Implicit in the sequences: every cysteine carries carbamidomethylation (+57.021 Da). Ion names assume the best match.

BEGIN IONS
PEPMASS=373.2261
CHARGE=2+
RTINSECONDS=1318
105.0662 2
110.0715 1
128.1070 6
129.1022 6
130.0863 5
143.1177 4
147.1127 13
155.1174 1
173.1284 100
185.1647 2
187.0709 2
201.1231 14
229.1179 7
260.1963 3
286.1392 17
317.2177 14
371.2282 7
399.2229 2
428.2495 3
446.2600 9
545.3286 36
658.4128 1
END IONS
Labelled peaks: 129.1022 (y1-H2O); 130.0863 (y1-NH3); 147.1127 (y1); 173.1284 (a2); 187.0709 (internal-EG); 201.1231 (b2); 229.1179 (internal-VE); 260.1963 (y2); 286.1392 (internal-VEG); 317.2177 (y3); 399.2229 (internal-IVEG); 428.2495 (y4-H2O); 446.2600 (y4); 545.3286 (y5); 658.4128 (y6)
Interpretation: SIVEGIK
Confidence: high, 99%
PTMs: none; Elemental formula: C33H60N8O11; Precursor error: -0.7 ppm; Measured neutral mass: 744.438 Da; Stretches of unproven order: none

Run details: Proteins were proteolysed with trypsin. Instrument = Q Exactive HF; fragmentation = HCD.